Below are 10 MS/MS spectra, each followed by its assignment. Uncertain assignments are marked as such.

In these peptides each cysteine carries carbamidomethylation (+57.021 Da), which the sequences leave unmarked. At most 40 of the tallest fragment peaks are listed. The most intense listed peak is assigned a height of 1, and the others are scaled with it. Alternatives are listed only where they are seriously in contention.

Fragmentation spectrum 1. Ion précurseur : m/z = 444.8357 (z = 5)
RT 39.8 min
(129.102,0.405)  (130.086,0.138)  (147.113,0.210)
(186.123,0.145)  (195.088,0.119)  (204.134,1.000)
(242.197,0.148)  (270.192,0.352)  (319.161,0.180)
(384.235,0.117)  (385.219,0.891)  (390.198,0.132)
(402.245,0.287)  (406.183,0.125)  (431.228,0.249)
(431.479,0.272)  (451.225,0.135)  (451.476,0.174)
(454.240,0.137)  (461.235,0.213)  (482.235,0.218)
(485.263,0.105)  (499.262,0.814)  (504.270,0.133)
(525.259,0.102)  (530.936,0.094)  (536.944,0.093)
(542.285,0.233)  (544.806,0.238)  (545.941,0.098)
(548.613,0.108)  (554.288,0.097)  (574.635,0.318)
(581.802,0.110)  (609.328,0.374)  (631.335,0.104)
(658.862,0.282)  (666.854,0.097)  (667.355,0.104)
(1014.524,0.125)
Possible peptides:
  RLDNPNGHVETSRAIVAADGK (prob. 0.99)
Elemental formula: C92H154N32O32
Bond coverage: 15 of 20
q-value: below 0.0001
Source protein: Protein 4.1 homolog isoform X1 (LOC113494423, A0A7E5VJS5)
Residues: 1238-1258
Protein's organism: Trichoplusia ni
Neutral mass: 2219.142 Da
Order taken from the database: R1-L2, T11-I15
Peak identities:
147.11	y1+
204.13	y2+
319.16	y3+
390.20	y4+
461.24	y5+
544.81	y11++
609.33	y12++
658.86	y13++
485.26	y14+++
504.27	y15+++
542.29	y16+++
574.64	y17+++
270.19	b2+
385.22	b3+
499.26	b4+
554.29	b15+++
129.10	y1-H2O+
130.09	y1-NH3+
186.12	y2-H2O+
482.24	b4-NH3+
242.20	a2+
195.09	int GH
406.18	int PNGH

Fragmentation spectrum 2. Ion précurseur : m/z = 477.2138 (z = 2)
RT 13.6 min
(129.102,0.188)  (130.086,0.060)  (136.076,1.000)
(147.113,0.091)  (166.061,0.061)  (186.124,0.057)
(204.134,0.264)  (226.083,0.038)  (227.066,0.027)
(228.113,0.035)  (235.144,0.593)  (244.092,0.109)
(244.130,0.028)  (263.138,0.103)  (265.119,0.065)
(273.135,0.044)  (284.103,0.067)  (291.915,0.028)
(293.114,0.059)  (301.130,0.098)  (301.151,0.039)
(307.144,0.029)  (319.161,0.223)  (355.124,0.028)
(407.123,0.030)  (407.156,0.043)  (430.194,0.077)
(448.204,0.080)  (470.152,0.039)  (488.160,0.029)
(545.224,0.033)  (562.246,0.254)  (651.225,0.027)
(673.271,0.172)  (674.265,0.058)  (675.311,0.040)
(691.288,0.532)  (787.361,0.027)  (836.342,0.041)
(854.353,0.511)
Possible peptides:
  VYENEDGK (prob. 0.99)
Elemental formula: C40H60N10O17
Bond coverage: 7 of 7
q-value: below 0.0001
Source protein: Zinc finger protein 809-like (LOC113505208, A0A7E5WTM2)
Residues: 519-526
Protein's organism: Trichoplusia ni
Neutral mass: 952.413 Da
Order taken from the database: none
Peak identities:
147.11	y1+
204.13	y2+
319.16	y3+
448.20	y4+
562.25	y5+
691.29	y6+
854.35	y7+
263.14	b2+
129.10	y1-H2O+
130.09	y1-NH3+
186.12	y2-H2O+
301.15	y3-H2O+
430.19	y4-H2O+
545.22	y5-NH3+
673.27	y6-H2O+
674.27	y6-NH3+
836.34	y7-H2O+
235.14	a2+
226.08	int EN-H2O
244.09	int EN
265.12	int YE-CO
293.11	int YE
407.16	int YEN
488.16	int ENED
136.08	immonium Y

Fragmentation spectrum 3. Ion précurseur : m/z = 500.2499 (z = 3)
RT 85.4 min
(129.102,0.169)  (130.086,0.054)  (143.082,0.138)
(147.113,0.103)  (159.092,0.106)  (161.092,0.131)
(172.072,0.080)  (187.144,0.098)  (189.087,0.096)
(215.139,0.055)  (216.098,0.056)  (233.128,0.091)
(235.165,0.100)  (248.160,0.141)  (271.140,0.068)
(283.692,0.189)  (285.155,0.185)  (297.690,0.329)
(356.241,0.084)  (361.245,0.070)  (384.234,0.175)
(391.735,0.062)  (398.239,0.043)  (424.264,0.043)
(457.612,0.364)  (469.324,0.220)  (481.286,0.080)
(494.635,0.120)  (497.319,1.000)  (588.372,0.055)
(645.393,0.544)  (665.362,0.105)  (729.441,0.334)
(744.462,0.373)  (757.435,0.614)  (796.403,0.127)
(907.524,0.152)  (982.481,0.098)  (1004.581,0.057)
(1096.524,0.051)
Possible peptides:
  STLTNWMNEFKK (prob. 0.90)
Elemental formula: C67H103N17O20S
Bond coverage: 6 of 11
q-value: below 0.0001
Source protein: Chromatin-remodeling complex ATPase chain Iswi isoform X1 (LOC113508326, A0A7E5X3T9)
Residues: 192-203
Protein's organism: Trichoplusia ni
Neutral mass: 1497.728 Da
Order taken from the database: S1-T2, L3-T4, N8-K11
Peak identities:
147.11	y1+
665.36	y5+
796.40	y6+
982.48	y7+
1096.52	y8+
189.09	b2+
129.10	y1-H2O+
130.09	y1-NH3+
161.09	a2+
159.09	immonium W

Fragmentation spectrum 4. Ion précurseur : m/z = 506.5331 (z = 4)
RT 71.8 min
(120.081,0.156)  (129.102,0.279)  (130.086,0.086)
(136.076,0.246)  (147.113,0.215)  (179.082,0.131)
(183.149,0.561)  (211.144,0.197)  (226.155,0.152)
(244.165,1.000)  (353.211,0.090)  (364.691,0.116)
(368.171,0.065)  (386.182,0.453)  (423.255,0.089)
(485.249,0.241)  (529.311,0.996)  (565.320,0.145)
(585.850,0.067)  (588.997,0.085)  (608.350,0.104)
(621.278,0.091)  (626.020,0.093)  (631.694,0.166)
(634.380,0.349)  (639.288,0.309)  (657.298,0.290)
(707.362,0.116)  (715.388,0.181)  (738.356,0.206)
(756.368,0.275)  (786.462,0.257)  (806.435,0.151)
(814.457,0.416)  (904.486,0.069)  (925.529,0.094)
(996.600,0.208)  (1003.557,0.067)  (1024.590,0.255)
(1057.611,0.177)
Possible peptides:
  TFHPSSVPLPLRQGYVPK (prob. 0.90)
Elemental formula: C95H147N25O24
Bond coverage: 7 of 17
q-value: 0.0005
Source protein: 28S ribosomal protein S35, mitochondrial (LOC113508990, A0A7E5X5V2)
Residues: 87-104
Protein's organism: Trichoplusia ni
Neutral mass: 2022.103 Da
Order taken from the database: T1-H3, P4-S6, P10-V16
Peak identities:
147.11	y1+
244.17	y2+
1057.61	y9+
529.31	y9++
353.21	y9+++
585.85	y10++
634.38	y11++
423.26	y11+++
386.18	b3+
657.30	b6+
756.37	b7+
129.10	y1-H2O+
130.09	y1-NH3+
226.16	y2-H2O+
368.17	b3-H2O+
639.29	b6-H2O+
738.36	b7-H2O+
183.15	int PL-CO
211.14	int PL
715.39	int PLRQGY
120.08	immonium F
136.08	immonium Y

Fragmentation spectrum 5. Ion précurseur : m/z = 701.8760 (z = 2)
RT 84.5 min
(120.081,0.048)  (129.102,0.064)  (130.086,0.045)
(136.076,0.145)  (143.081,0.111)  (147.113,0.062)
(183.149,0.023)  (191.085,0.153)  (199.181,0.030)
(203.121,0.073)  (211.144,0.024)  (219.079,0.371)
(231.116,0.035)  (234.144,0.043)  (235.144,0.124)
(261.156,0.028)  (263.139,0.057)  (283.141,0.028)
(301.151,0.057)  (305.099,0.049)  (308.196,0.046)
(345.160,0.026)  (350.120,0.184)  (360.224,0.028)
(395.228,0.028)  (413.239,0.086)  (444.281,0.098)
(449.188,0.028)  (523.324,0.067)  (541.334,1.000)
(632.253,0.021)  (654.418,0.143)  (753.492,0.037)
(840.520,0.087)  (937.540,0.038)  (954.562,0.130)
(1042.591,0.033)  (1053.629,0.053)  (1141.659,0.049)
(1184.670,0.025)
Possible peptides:
  SMMVNSVIPPLSK (prob. 0.99)
Elemental formula: C61H107N15O18S2
Bond coverage: 10 of 12
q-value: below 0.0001
Source protein: Nucleoporin Nup43 (LOC113496447, A0A7E5VT44)
Residues: 305-317
Protein's organism: Trichoplusia ni
Neutral mass: 1401.737 Da
Order taken from the database: S1-M2, P10-L11
Peak identities:
147.11	y1+
234.14	y2+
444.28	y4+
541.33	y5+
654.42	y6+
753.49	y7+
840.52	y8+
954.56	y9+
1053.63	y10+
1184.67	y11+
219.08	b2+
350.12	b3+
449.19	b4+
129.10	y1-H2O+
130.09	y1-NH3+
523.32	y5-H2O+
937.54	y9-NH3+
632.25	b6-H2O+
191.09	a2+
183.15	int IP-CO
203.12	int MV-CO
211.14	int IP
231.12	int MV
283.14	int VNS-H2O
301.15	int VNS
308.20	int IPP
345.16	int MVN
395.23	int PPLS

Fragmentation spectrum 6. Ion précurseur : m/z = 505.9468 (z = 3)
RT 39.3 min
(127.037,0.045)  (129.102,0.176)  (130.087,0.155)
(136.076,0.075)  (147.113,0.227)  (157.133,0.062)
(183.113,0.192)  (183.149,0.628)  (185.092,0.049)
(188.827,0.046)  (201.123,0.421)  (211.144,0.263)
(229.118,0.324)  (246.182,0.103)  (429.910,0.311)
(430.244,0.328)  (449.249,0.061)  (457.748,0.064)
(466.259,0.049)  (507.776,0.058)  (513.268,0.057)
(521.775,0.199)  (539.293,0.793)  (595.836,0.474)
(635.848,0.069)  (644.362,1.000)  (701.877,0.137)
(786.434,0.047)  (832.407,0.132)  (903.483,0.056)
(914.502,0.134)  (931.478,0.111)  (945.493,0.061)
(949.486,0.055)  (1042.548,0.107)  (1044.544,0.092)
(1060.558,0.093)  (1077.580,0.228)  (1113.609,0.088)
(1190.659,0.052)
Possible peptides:
  IDPIYQRQQQVK (prob. 0.99)
Elemental formula: C67H110N20O20
Bond coverage: 7 of 11
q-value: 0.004
Source protein: Tight junction protein ZO-1-like isoform X1 (LOC113499368, A0A7E5W4N3)
Residues: 1544-1555
Protein's organism: Trichoplusia ni
Neutral mass: 1514.819 Da
Order taken from the database: Y5-Q8
Peak identities:
147.11	y1+
246.18	y2+
1077.58	y8+
539.29	y8++
1190.66	y9+
595.84	y9++
644.36	y10++
429.91	y10+++
701.88	y11++
229.12	b2+
507.78	b8++
129.10	y1-H2O+
130.09	y1-NH3+
449.25	y7-NH3++
1060.56	y8-NH3+
635.85	y10-NH3++
201.12	a2+
183.15	int PI-CO
211.14	int PI
136.08	immonium Y
430.24	y10+++ isotope

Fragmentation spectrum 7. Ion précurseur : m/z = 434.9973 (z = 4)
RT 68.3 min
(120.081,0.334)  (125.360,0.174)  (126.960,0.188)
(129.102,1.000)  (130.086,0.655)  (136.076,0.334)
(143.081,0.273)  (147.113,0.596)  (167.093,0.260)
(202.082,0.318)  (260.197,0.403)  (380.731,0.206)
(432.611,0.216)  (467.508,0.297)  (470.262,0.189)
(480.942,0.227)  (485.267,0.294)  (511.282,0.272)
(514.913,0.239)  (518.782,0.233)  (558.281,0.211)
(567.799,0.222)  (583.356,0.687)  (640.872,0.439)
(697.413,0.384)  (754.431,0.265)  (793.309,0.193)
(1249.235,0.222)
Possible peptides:
  AASNLDHARIISEVLK (prob. 0.90)
Elemental formula: C75H129N23O24
Bond coverage: 7 of 15
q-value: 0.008
Source protein: Centrosome-associated zinc finger protein CP190 (LOC113503303, A0A7E5WJU0)
Residues: 351-366
Protein's organism: Trichoplusia ni
Neutral mass: 1735.960 Da
Order taken from the database: H7-V14
Peak identities:
147.11	y1+
260.20	y2+
583.36	y10++
640.87	y11++
697.41	y12++
754.43	y13++
143.08	b2+
129.10	y1-H2O+
130.09	y1-NH3+

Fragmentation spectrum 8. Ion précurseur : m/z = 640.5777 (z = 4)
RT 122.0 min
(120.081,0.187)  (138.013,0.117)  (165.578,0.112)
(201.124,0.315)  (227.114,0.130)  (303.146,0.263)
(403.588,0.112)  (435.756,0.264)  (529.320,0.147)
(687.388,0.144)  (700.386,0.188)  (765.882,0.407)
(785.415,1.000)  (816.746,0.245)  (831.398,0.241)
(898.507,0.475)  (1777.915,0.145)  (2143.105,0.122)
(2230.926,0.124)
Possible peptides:
  IGTRVEEIMSDLNEIDRLTAHF (prob. 0.60)
Neutral mass: 2558.282 Da
Peak identities:
303.15	y2+
765.88	y13++
831.40	y14++
785.42	b7+
898.51	b8+
120.08	immonium F

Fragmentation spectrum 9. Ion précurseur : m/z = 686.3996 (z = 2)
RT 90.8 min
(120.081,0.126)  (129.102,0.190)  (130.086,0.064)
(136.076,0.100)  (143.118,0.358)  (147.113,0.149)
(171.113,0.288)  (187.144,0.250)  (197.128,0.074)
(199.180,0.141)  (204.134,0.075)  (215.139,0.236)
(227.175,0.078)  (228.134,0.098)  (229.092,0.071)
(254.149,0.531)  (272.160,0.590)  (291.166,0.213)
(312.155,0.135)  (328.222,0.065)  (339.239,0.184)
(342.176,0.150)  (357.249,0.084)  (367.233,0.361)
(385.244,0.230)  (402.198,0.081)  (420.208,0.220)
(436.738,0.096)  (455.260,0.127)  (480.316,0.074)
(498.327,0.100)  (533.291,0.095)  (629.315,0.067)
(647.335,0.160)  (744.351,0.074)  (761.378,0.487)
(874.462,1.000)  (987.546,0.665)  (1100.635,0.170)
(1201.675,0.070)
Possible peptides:
  GLTLIINNIESGK (prob. 0.90)
Elemental formula: C60H106N16O20
Bond coverage: 11 of 12
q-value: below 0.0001
Source protein: Engulfment and cell motility protein 1 (LOC113497273, A0A7E5VW33)
Residues: 141-153
Protein's organism: Trichoplusia ni
Neutral mass: 1370.785 Da
Order taken from the database: G1-L2
Peak identities:
147.11	y1+
204.13	y2+
291.17	y3+
420.21	y4+
533.29	y5+
647.34	y6+
761.38	y7+
874.46	y8+
987.55	y9+
1100.64	y10+
1201.68	y11+
171.11	b2+
272.16	b3+
385.24	b4+
498.33	b5+
129.10	y1-H2O+
130.09	y1-NH3+
402.20	y4-H2O+
744.35	y7-NH3+
254.15	b3-H2O+
367.23	b4-H2O+
480.32	b5-H2O+
143.12	a2+
357.25	a4+
187.14	int LT-CO
197.13	int LT-H2O
199.18	int LI-CO
215.14	int LT
227.18	int LI
228.13	int IN
229.09	int NN
328.22	int LTL
342.18	int INN
455.26	int IINN

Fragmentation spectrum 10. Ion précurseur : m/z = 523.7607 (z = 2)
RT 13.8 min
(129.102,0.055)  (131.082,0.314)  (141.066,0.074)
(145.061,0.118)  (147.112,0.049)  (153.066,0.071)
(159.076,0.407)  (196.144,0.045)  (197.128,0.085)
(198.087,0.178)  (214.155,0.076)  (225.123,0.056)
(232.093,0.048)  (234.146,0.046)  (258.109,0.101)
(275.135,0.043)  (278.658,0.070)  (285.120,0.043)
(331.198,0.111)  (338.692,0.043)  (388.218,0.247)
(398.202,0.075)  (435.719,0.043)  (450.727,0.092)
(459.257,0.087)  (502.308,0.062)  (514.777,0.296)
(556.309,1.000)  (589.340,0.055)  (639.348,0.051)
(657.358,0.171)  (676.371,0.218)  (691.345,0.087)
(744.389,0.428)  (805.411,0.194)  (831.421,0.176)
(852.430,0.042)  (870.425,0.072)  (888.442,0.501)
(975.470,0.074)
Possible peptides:
  ASGSSTPAGPSK (prob. 0.99)
Elemental formula: C42H71N13O18
Bond coverage: 11 of 11
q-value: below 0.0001
Neutral mass: 1045.507 Da
Order taken from the database: none
Peak identities:
147.11	y1+
234.15	y2+
331.20	y3+
388.22	y4+
459.26	y5+
556.31	y6+
278.66	y6++
657.36	y7+
744.39	y8+
831.42	y9+
888.44	y10+
975.47	y11+
159.08	b2+
129.10	y1-H2O+
639.35	y7-H2O+
870.43	y10-H2O+
435.72	y10-H2O++
141.07	b2-H2O+
198.09	b3-H2O+
285.12	b4-H2O+
131.08	a2+
145.06	int SG
232.09	int SGS

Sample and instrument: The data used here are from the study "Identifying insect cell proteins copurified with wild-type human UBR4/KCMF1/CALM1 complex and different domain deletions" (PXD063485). Biological source: Trichoplusia ni. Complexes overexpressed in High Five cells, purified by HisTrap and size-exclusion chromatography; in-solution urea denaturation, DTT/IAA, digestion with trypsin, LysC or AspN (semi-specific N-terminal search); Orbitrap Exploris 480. Sample details: strain: High Five cells; material: purified recombinant human UBR4/KCMF1/CALM1 complex with copurified insect proteins; extract: HisTrap affinity and size-exclusion purification. The proteins were cleaved with trypsin. Instrument: Orbitrap Exploris 480, HCD.